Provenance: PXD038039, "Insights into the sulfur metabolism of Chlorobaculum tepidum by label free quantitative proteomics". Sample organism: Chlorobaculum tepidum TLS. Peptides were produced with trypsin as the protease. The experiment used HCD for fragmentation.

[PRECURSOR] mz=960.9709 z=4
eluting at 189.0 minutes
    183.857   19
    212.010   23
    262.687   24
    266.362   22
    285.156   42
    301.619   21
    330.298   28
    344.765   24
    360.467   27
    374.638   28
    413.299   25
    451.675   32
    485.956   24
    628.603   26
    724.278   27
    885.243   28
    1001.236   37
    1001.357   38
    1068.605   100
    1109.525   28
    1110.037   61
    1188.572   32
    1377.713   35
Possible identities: {"GVQFMLDAVIDYLASPVDDGEVEGHDPKTEEPIVR": 0.60, "other": 0.40}
Annotation: 1068.605 (y9); 285.156 (b3); 1377.713 (y12); 1188.572 (y22++); 1109.525 (y20++)